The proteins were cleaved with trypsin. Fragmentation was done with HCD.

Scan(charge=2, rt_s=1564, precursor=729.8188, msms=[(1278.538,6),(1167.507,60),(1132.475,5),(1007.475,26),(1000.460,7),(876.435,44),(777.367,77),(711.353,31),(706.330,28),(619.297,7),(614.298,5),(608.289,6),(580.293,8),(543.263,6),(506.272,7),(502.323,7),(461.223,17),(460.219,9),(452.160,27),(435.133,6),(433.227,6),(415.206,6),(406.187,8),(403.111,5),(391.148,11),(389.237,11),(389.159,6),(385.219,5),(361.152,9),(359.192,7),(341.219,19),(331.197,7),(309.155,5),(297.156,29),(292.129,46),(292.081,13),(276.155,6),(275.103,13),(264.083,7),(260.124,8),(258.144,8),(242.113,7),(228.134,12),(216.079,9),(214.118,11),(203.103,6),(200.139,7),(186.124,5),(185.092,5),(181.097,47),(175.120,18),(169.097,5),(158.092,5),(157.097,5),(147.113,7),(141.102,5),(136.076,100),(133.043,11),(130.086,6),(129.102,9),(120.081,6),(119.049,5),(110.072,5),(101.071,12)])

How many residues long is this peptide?
12 residues.

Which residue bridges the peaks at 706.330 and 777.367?
A gap of 71.037 fits alanine (A), residue mass 71.037.

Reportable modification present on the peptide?
Yes, modified as follows: carbamidomethylation on C3 and carbamidomethylation on C10.

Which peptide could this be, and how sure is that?
YQC(+57.02)MVASNVC(+57.02)AR
How sure: high

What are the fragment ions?
101.07 (Imm-Q), 133.04 (Imm-C(cam)), 136.08 (Imm-Y), 158.09 (y1-NH3), 175.12 (y1), 186.12 (int(NV-CO)), 214.12 (int(NV)), 258.14 (int(VAS)), 264.08 (int(C(+57.02)M-CO)), 275.10 (b2-NH3), 292.08 (int(C(+57.02)M)), 292.13 (b2), 389.16 (y3-NH3), 391.15 (int(C(+57.02)MV)), 406.19 (y3), 435.13 (b3-NH3), 452.16 (b3), 619.30 (y5), 706.33 (y6), 777.37 (y7), 876.44 (y8), 1007.48 (y9), 1167.51 (y10), 1278.54 (y11-NH3)

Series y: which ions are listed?
y1, y3, y5, y6, y7, y8, y9 and y10.

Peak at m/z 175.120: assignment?
m/z 175.120 is labelled y1, which refers to the last residue (R), charge 1+.